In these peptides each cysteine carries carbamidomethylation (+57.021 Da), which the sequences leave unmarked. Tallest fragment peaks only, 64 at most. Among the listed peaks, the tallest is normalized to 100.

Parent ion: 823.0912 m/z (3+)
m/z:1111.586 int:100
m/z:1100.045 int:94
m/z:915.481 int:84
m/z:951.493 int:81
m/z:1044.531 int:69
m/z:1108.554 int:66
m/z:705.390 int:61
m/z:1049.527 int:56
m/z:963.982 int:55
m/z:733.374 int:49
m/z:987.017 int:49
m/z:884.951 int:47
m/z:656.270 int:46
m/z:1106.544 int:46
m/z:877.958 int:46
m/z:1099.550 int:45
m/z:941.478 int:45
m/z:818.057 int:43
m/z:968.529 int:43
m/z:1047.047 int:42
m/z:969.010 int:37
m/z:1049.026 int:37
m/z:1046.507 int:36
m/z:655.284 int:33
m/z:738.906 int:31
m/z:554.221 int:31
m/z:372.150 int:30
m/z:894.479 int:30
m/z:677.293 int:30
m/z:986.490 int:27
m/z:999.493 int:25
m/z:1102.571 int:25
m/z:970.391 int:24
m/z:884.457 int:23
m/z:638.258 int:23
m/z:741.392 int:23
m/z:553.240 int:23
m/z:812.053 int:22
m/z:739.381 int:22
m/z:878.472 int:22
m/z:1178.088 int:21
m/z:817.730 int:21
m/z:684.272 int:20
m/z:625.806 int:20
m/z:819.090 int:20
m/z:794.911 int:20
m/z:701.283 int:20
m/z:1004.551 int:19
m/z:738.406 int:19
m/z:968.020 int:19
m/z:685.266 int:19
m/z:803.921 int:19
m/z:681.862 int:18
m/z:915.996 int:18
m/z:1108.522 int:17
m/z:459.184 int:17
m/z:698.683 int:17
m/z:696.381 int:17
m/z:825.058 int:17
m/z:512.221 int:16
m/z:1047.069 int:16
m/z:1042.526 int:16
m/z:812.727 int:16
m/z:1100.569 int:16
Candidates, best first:
- LGVTGLWEQIDHQGLDPYNIAK 60%
Precursor neutral mass: 2466.252 Da
Peaks accounted for: {"y6": 705.390, "y13-H2O²⁺": 733.374, "b13²⁺": 739.381, "y8-H2O": 915.481, "y16²⁺": 963.982, "y18²⁺": 1049.026, "y18²⁺ 13C": 1049.527, "y19²⁺": 1099.550, "y19²⁺ 13C": 1100.045, "y10-H2O": 1100.569}

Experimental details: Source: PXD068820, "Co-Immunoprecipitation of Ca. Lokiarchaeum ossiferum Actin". The sample analysed here came from Candidatus Lokiarchaeum ossiferum. Sample conditions: material: formaldehyde-crosslinked cell lysate; treatment: anti-Lokiactin antibody pull-down; extract: immunoprecipitation, on-bead digest. The protease here was trypsin. The spectra were recorded on timsTOF HT.